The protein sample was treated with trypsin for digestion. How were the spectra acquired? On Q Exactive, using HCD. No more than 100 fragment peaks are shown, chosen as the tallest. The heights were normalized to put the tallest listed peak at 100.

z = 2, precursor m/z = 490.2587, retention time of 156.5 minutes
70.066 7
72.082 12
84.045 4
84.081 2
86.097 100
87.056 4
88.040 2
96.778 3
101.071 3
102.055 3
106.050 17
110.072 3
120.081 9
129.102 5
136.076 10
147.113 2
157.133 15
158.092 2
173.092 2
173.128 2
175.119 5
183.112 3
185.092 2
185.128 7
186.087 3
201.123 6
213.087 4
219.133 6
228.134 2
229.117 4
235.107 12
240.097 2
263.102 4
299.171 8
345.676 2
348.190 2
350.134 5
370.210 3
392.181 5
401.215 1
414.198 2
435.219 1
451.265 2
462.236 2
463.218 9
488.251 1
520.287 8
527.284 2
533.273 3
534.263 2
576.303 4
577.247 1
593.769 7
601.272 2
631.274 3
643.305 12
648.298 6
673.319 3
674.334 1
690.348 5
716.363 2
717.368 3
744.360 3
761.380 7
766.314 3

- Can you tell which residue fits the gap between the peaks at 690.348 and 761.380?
  With a residue mass of 71.037, alanine (A) matches the gap of 71.032.

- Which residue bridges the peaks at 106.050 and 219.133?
  The observed gap, 113.083, agrees with the residue mass of leucine or isoleucine (L/I), 113.084.

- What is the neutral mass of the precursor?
  First m/z − 1.00728, then × 2: 978.503 Da.

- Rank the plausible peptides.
  LDYAINALS
Conf.: high

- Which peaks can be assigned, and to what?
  {"immonium L/I": 86.097, "immonium N": 87.056, "y1-18": 88.040, "y1": 106.050, "immonium Y": 136.076, "int. AI-28": 157.133, "int. NA-28": 158.092, "int. AI": 185.128, "int. NA": 186.087, "a2": 201.123, "y2": 219.133, "int. IN": 228.134, "b2": 229.117, "int. YA": 235.107, "int. AIN": 299.171, "int. YAI": 348.190, "int. DYA": 350.134, "int. AINA": 370.210, "b3": 392.181, "int. YAIN": 462.236, "b4": 463.218, "b5": 576.303, "b6-17": 673.319, "b6": 690.348, "b7-17": 744.360, "b7": 761.380}

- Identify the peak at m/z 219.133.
  The peak at m/z 219.133 comes from y2, that is, the last 2 residues (LS), charge 1+.

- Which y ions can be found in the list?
  y1 and y2.